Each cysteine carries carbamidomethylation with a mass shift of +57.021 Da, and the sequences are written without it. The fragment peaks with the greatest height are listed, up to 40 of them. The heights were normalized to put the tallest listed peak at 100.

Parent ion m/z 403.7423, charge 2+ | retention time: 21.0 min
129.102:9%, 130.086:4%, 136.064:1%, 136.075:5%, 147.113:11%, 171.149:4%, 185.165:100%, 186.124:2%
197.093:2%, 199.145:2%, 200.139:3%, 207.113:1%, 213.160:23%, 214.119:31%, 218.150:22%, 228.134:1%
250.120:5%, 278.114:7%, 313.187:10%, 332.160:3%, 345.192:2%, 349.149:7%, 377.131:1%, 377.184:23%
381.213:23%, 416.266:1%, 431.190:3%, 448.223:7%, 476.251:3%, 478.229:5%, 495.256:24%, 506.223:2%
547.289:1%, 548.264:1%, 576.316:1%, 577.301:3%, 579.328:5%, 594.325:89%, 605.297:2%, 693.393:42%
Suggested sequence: IVVNYAK
Reliability: 99%
Mods: none; Formula: C38H63N9O10; Calculated monoisotopic mass: 805.4698 Da; Precursor mass error: +0.3 ppm; Matched intensity: 94%
Assigned peaks:
129.102:9% "y1-H2O", 130.086:4% "y1-NH3", 136.064:1% "unknown", 136.075:5% "immonium Y", 147.113:11% "y1", 171.149:4% "internal VV-CO", 185.165:100% "a2", 186.124:2% "internal VN-CO"
197.093:2% "unknown", 199.145:2% "internal VV", 200.139:3% "y2-H2O", 207.113:1% "unknown", 213.160:23% "b2", 214.119:31% "internal VN", 218.150:22% "y2", 228.134:1% "unknown"
250.120:5% "internal NY-CO", 278.114:7% "internal NY", 313.187:10% "internal VVN", 332.160:3% "unknown", 345.192:2% "unknown", 349.149:7% "internal NYA", 377.131:1% "unknown", 377.184:23% "internal VNY"
381.213:23% "y3", 416.266:1% "unknown", 431.190:3% "unknown", 448.223:7% "internal VNYA", 476.251:3% "internal VVNY", 478.229:5% "y4-NH3", 495.256:24% "y4", 506.223:2% "unknown"
547.289:1% "unknown", 548.264:1% "unknown", 576.316:1% "unknown", 577.301:3% "y5-NH3", 579.328:5% "unknown", 594.325:89% "y5", 605.297:2% "unknown", 693.393:42% "y6"

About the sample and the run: Species in the dataset: Escherichia coli and Saccharomyces cerevisiae. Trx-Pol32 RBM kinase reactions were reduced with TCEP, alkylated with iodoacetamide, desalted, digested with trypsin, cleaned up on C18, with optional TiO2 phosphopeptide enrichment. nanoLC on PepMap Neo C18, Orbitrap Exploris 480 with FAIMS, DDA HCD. Sample conditions: material: recombinant Trx-Pol32 RBM (aa 248-264) fusion protein expressed in E. coli; treatment: in vitro kinase reaction with TAP-tagged Cka2. Peptides were generated by digestion with trypsin. The spectra come from Orbitrap Exploris 480, and fragmentation was by HCD.